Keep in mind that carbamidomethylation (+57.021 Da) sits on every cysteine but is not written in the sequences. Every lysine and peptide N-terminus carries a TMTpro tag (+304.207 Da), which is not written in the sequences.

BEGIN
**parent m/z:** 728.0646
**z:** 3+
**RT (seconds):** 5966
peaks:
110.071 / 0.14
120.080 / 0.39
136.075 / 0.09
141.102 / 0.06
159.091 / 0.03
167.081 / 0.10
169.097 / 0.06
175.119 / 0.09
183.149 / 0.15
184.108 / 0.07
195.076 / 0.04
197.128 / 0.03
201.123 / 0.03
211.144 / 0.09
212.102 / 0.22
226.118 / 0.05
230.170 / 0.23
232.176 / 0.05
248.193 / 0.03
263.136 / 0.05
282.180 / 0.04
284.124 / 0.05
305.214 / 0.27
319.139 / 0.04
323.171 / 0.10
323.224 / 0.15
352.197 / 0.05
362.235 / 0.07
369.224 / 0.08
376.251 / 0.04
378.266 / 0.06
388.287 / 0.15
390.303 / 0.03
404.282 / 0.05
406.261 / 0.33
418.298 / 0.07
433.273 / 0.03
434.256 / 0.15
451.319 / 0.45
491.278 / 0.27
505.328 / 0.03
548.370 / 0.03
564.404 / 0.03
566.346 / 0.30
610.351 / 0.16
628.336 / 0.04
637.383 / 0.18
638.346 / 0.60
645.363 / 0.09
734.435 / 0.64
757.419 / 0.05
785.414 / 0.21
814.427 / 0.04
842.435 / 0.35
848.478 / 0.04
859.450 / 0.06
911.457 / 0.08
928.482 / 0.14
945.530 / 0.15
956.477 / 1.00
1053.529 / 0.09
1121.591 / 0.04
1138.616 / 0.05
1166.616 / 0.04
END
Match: EGFFGNPLAPNPADK
Probability: 99%
Mods: only the fixed ones; Calculated mass: 2181.1715 Da; Matched intensity: 74%; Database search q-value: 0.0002; Precursor neutral mass: 2181.172 Da
Fragment ions:
451.319  y1
566.346  y2
637.383  y3
734.435  y4
848.478  y5
945.530  y6
434.256  b1
491.278  b2
638.346  b3
785.414  b4
842.435  b5
956.477  b6
1053.529  b7
1166.616  b8
406.261  a1
610.351  a3
757.419  a4
928.482  a6
1138.616  a8
141.102  internal AP-CO
169.097  internal AP
183.149  internal PL-CO
184.108  internal NP-CO
211.144  internal PL
212.102  internal NP
282.180  internal PLA
284.124  internal PAD
319.139  internal FGN
120.080  immonium F
305.214  whole tag

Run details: Organism of origin: Mus musculus. The sample: material: chondrocytes; extract: total protein (unenriched); fraction: 10. For digestion, trypsin was used. Instrument used: Orbitrap Fusion Lumos.